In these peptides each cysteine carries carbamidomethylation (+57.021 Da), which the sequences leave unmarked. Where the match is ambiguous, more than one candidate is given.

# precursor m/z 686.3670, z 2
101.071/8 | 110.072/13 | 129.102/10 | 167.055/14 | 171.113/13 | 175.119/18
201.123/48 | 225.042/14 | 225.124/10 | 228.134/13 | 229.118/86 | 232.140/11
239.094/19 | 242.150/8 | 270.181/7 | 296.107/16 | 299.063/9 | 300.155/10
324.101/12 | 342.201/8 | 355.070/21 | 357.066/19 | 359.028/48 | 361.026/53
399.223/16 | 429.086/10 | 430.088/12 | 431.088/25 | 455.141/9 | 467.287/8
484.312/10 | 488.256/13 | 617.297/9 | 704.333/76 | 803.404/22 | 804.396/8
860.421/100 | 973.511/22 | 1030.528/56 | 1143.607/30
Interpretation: VELGLGVSEQQGR
Estimated probability: 0.99
Also possible: none in contention
Modified residues: none
Calculated monoisotopic mass: 1370.7154 Da
Error: +3.0 ppm
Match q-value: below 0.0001
Residues whose order the peaks leave open: V1-E2
Ions assigned: 101.071 imm(Q) | 171.113 int. LG | 175.119 y1+ | 201.123 a2+ | 228.134 int. GLG | 229.118 b2+ | 232.140 y2+ | 270.181 int. LGV | 300.155 int. ELG | 342.201 b3+ | 399.223 b4+ | 488.256 y4+ | 617.297 y5+ | 704.333 y6+ | 803.404 y7+ | 860.421 y8+ | 973.511 y9+ | 1030.528 y10+ | 1143.607 y11+

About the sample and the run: Source species: Chlamydomonas reinhardtii. Recorded for this sample: strain: 21gr (CC-1690, mt+); genotype: wild type; material: cilia. The protease used was trypsin. Instrument: Q Exactive HF; fragmentation: HCD.